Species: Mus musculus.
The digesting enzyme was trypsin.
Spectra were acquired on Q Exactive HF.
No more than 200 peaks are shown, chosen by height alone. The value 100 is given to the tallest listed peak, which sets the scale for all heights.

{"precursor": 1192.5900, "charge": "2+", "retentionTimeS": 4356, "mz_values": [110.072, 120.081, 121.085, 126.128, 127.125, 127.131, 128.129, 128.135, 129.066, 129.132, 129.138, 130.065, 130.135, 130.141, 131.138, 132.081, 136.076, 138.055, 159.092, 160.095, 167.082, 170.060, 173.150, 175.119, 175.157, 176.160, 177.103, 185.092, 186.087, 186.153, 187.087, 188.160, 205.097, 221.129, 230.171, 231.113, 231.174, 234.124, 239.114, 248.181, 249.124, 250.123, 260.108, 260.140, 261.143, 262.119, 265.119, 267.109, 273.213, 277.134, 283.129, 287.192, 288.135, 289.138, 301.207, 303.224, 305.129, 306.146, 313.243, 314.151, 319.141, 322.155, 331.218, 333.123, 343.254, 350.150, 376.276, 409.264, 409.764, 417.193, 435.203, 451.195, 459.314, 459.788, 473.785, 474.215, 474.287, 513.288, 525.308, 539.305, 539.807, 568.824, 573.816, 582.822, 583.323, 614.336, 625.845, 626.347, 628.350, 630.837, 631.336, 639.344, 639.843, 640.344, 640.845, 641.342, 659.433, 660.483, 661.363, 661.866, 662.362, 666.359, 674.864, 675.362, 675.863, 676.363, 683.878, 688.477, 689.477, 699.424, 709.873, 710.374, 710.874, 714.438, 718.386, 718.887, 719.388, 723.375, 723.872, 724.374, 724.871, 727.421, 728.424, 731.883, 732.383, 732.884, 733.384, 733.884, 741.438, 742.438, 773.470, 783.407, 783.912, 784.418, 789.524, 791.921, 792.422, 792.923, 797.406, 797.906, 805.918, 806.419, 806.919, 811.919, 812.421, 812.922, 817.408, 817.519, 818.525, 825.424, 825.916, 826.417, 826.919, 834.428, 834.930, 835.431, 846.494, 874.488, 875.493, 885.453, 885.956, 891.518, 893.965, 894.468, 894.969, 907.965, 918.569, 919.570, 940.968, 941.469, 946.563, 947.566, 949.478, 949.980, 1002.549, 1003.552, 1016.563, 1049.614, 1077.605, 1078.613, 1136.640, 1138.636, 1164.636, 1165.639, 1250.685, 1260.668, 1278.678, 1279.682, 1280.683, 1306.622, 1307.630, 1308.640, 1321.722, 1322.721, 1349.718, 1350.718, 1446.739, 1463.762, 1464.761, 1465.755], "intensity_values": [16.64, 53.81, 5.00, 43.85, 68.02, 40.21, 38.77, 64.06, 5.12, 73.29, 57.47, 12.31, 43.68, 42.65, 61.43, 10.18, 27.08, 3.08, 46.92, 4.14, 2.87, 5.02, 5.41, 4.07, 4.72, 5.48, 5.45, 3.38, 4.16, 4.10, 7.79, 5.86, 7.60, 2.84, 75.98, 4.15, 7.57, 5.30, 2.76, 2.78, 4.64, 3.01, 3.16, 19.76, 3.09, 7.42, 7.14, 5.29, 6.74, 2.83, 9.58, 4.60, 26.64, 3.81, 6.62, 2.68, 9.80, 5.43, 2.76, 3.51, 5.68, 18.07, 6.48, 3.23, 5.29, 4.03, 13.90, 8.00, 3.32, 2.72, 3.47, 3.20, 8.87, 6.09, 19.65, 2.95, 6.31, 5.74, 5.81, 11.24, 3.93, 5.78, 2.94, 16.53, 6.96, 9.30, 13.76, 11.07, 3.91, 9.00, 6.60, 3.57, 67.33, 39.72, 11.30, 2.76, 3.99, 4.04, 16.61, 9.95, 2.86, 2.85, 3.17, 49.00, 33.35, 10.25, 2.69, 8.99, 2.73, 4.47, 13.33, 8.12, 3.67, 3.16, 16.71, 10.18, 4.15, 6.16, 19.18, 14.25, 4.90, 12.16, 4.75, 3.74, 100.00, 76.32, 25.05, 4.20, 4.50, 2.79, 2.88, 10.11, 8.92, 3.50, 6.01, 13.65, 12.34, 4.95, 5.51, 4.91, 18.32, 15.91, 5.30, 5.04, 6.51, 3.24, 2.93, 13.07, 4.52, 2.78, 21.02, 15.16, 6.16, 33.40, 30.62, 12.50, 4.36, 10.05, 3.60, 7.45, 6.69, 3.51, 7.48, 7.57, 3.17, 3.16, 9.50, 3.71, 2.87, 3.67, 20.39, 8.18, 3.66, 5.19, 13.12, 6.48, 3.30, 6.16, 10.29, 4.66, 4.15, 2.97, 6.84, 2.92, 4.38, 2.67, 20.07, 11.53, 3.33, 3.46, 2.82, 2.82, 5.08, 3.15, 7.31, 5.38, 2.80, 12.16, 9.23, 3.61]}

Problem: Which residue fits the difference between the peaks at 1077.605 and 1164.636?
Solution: Here the gap is 87.031, a match for serine (S) with its residue mass of 87.032.

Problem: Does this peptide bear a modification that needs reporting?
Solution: Yep: a TMT 6/10/11-plex tag on the N-terminus and a TMT 6/10/11-plex tag on K2.

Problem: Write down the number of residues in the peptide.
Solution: 16 amino acid residues.

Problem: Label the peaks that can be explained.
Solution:
- 283.129: y2 +YT
- 331.218: b1 +[TMT6plex]-T
- 688.477: b2 +K[TMT6plex]
- 817.519: b3 +E
- 946.563: b4 +E
- 1077.605: b5 +M
- 1164.636: b6 +S
- 1278.678: b7 +N
- 1349.718: b8 +A
- 675.362: b8++
- 1463.762: b9 +N
- 732.383: b9++
- 805.918: b10++ +F
- 834.428: b11++ +G
- 907.965: b12++ +F
- 265.119: y2-H2O
- 451.195: y3-H2O
- 1260.668: b7-H2O
- 666.359: b8-H2O++
- 1446.739: b9-NH3
- 723.375: b9-H2O++
- 723.872: b9-NH3++
- 797.406: b10-NH3++
- 825.424: b11-H2O++
- 825.916: b11-NH3++
- 949.478: b13-H2O++
- 949.980: b13-NH3++
- 303.224: a1
- 660.483: a2
- 789.524: a3
- 918.569: a4
- 1049.614: a5
- 1136.640: a6
- 1250.685: a7
- 1321.722: a8
- 177.103: FG-CO internal
- 186.087: NA internal
- 205.097: FG internal
- 221.129: FT-CO internal
- 231.113: FT-H2O internal
- 234.124: NF-CO internal
- 249.124: FT internal
- 260.140: TW-CO internal
- 262.119: NF internal
- 288.135: TW internal
- 306.146: GFT internal
- 319.141: NFG internal
- 322.155: WY-CO internal
- 333.123: MSN internal
- 350.150: WY internal
- 417.193: FTW-H2O internal
- 435.203: FTW internal
- 120.081: F immonium
- 136.076: Y immonium
- 159.092: W immonium
- 230.171: cleaved tag
- 126.128: reporter
- 127.125: reporter
- 127.131: reporter
- 128.129: reporter
- 128.135: reporter
- 129.132: reporter
- 129.138: reporter
- 130.135: reporter
- 130.141: reporter
- 131.138: reporter
- 121.085: F immonium iso1
- 160.095: W immonium iso1
- 231.174: cleaved tag iso1
- 261.143: TW-CO internal iso1
- 289.138: TW internal iso1
- 675.863: b8++ iso1
- 676.363: b8++ iso2
- 689.477: b2 iso1
- 724.374: b9-NH3++ iso1
- 724.871: b9-NH3++ iso2
- 732.884: b9++ iso1
- 733.384: b9++ iso2
- 733.884: b9++ iso3
- 797.906: b10-NH3++ iso1
- 806.419: b10++ iso1
- 806.919: b10++ iso2
- 818.525: b3 iso1
- 826.417: b11-NH3++ iso1
- 826.919: b11-NH3++ iso2
- 834.930: b11++ iso1
- 835.431: b11++ iso2
- 919.570: a4 iso1
- 947.566: b4 iso1
- 1078.613: b5 iso1
- 1165.639: b6 iso1
- 1279.682: b7 iso1
- 1280.683: b7 iso2
- 1322.721: a8 iso1
- 1350.718: b8 iso1
- 1464.761: b9 iso1
- 1465.755: b9 iso2

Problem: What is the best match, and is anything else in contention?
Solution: [TMT6plex]-TK[TMT6plex]EEMSNANFGFTWYT, 99%

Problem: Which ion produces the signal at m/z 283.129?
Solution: The signal at m/z 283.129 is annotated y2: the last 2 residues (YT), charge 1+.

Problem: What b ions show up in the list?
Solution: b1, b2, b3, b4, b5, b6, b7, b8, b9, b10, b11 and b12.

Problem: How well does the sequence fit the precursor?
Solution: The calculated value is m/z 1192.5853, and the resulting error is +3.9 ppm.

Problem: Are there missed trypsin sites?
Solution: Total missed: 1 (after K2).